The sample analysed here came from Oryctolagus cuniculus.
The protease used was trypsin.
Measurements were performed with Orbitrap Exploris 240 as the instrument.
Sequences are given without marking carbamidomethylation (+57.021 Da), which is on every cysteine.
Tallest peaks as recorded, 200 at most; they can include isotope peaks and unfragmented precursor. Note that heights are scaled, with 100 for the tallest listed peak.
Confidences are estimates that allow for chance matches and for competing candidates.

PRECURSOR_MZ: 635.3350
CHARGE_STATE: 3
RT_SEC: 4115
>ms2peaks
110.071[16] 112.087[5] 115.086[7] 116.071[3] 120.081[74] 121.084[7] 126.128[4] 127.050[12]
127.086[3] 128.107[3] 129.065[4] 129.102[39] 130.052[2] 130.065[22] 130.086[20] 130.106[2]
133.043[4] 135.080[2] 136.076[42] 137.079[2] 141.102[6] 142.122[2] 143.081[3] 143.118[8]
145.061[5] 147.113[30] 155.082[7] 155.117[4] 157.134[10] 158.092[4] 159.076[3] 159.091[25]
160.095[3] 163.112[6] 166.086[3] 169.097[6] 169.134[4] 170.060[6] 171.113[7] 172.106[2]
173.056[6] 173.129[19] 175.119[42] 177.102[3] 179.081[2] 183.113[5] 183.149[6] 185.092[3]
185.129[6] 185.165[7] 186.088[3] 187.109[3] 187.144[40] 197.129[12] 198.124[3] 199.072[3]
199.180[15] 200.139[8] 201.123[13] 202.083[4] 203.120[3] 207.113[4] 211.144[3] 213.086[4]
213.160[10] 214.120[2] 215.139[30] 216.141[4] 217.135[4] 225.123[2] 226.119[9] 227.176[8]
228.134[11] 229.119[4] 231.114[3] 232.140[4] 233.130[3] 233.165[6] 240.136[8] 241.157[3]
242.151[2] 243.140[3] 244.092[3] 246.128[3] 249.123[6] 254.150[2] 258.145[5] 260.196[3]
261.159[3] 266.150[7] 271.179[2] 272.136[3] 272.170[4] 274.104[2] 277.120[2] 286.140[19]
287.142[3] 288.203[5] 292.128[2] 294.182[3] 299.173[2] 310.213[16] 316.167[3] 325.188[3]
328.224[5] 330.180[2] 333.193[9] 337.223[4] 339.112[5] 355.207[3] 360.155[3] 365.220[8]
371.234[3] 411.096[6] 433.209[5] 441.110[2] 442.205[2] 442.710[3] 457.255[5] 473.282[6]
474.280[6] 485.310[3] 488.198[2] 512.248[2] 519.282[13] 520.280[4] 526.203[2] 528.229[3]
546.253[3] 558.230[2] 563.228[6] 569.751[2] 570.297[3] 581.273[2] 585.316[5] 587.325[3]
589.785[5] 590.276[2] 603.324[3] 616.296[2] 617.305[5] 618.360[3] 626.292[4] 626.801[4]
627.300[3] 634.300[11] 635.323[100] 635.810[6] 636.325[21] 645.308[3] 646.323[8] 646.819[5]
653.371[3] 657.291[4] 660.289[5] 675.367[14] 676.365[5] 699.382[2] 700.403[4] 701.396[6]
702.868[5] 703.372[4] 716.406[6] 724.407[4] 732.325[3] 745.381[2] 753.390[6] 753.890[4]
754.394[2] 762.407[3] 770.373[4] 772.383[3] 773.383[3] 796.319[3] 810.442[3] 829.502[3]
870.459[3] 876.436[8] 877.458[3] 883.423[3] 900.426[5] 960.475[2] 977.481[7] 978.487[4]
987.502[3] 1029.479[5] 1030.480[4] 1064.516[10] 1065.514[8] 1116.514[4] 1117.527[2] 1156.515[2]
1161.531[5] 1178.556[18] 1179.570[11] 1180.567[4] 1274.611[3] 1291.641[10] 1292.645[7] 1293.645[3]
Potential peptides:
* GDILTLLNSTNKDWWK: 99%
Mods: none
Formula: C87H134N22O26
Cleavages seen: 11 of 15
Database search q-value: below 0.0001
Neutral mass: 1902.983 Da
Order taken from the database: G1-D2, N11-W14
What each peak is: 129.10 -> y1-H2O; 130.09 -> y1-NH3; 145.06 -> a2; 147.11 -> y1; 159.09 -> imm W; 160.10 -> imm W 13C; 173.06 -> b2; 258.15 -> a3; 286.14 -> b3; 287.14 -> b3 13C; 310.21 -> int(ILT-H2O); 316.17 -> y2-NH3; 328.22 -> int(ILT); 333.19 -> y2; 581.27 -> y9-NH3^2; 589.79 -> y9^2; 646.32 -> y10^2; 646.82 -> y10^2 13C; 702.87 -> y11^2; 703.37 -> y11^2 13C; 753.39 -> y12^2; 753.89 -> y12^2 13C; 754.39 -> y12^2 13C2; 876.44 -> y6; 977.48 -> y7; 978.49 -> y7 13C; 1064.52 -> y8; 1065.51 -> y8 13C; 1161.53 -> y9-NH3; 1178.56 -> y9; 1179.57 -> y9 13C; 1180.57 -> y9 13C2; 1274.61 -> y10-NH3; 1291.64 -> y10; 1292.65 -> y10 13C; 1293.65 -> y10 13C2